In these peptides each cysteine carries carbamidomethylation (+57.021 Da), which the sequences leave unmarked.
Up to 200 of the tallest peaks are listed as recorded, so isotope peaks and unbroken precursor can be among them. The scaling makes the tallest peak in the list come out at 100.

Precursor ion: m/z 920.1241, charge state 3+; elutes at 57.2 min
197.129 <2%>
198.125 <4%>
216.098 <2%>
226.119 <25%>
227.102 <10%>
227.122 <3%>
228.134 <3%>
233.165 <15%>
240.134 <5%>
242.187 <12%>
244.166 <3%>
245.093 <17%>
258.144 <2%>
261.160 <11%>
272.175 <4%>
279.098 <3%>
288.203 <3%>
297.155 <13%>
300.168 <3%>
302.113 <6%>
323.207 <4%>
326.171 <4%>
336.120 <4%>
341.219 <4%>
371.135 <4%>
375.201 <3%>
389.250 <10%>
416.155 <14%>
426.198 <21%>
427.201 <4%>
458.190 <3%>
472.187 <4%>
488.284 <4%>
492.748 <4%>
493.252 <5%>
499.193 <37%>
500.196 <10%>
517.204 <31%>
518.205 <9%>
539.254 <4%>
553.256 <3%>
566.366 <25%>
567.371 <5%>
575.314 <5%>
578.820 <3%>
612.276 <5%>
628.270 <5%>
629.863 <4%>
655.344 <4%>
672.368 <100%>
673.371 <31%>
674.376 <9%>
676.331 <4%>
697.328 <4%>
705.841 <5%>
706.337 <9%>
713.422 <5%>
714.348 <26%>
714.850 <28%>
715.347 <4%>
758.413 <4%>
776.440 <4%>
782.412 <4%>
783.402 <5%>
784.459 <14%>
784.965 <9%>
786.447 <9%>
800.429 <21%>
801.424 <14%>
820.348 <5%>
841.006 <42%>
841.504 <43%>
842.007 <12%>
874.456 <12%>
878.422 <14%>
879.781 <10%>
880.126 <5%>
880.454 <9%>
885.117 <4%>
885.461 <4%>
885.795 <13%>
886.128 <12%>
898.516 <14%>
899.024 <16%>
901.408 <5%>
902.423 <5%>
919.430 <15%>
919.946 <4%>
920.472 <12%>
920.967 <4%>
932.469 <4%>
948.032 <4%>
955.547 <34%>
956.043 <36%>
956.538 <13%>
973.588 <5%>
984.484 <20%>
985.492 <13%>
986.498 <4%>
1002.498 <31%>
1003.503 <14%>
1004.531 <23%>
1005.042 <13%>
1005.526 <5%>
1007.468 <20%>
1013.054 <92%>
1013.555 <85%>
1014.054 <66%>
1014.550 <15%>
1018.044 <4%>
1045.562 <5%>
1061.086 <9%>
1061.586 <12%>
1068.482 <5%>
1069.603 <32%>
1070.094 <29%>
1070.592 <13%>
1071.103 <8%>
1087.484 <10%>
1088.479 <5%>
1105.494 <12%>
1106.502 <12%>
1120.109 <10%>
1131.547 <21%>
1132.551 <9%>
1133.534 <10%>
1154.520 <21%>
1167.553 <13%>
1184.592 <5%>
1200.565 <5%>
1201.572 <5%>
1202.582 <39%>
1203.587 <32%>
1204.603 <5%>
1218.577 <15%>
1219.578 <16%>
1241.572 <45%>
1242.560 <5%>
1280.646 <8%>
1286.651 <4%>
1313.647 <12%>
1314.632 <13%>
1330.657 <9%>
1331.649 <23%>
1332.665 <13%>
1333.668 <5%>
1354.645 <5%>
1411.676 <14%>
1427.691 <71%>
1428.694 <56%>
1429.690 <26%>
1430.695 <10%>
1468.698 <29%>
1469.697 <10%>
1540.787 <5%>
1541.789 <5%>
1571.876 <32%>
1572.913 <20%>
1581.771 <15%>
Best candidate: EKFGDQDVWILPQAEW[+15.9949]QPGETLR
P(correct): 90%
Molecular formula: C125H184N32O39
Monoisotopic mass: 2757.3398 Da
Matched intensity: 37%
Cleavages seen: 13 of 22
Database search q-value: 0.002
Species: Homo sapiens
Measured neutral mass: 2757.350 Da
Assigned peaks:
m/z 240.13: b2-H2O
m/z 258.14: b2
m/z 288.20: y2
m/z 297.16: int. PQA
m/z 389.25: y3
m/z 426.20: int. PQAE
m/z 427.20: int. PQAE isotope
m/z 458.19: int. DQDV
m/z 492.75: y8-H2O^2
m/z 493.25: y8-H2O^2 isotope
m/z 553.26: b9^2
m/z 575.31: y5
m/z 628.27: int. PQAEW[+15.9949]
m/z 655.34: y6-NH3
m/z 672.37: y6
m/z 673.37: y6 isotope
m/z 674.38: y6 2nd isotope
m/z 705.84: y12-NH3^2
m/z 714.35: y12^2
m/z 714.85: y12^2 isotope
m/z 715.35: y12^2 2nd isotope
m/z 782.41: y7-H2O
m/z 783.40: y7-NH3
m/z 800.43: y7
m/z 820.35: b7
m/z 901.41: b8-H2O
m/z 984.48: y8-H2O
m/z 985.49: y8-H2O isotope
m/z 986.50: y8-H2O 2nd isotope
m/z 1002.50: y8
m/z 1003.50: y8 isotope
m/z 1087.48: b9-H2O
m/z 1088.48: b9-H2O isotope
m/z 1105.49: b9
m/z 1106.50: b9 isotope
m/z 1131.55: y9
m/z 1132.55: y9 isotope
m/z 1200.57: b10-H2O
m/z 1201.57: b10-H2O isotope
m/z 1202.58: y10
m/z 1203.59: y10 isotope
m/z 1218.58: b10
m/z 1219.58: b10 isotope
m/z 1313.65: b11-H2O
m/z 1314.63: b11-NH3
m/z 1331.65: b11
m/z 1411.68: b12-NH3
m/z 1427.69: y12
m/z 1428.69: y12 isotope
m/z 1429.69: y12 2nd isotope
m/z 1430.70: y12 3rd isotope
m/z 1540.79: y13
m/z 1541.79: y13 isotope

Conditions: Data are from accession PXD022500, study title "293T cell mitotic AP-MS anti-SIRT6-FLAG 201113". The sample was prepared from Homo sapiens. Experimental condition: strain: HEK293T; material: cells; treatment: paclitaxel (mitotic arrest); time: mitosis; medium: DMEM with 10% fetal bovine serum; extract: anti-FLAG immunoprecipitation, in-gel digest. Proteolytic enzyme: trypsin. For these measurements the instrument was Q Exactive HF and fragmentation was done by HCD.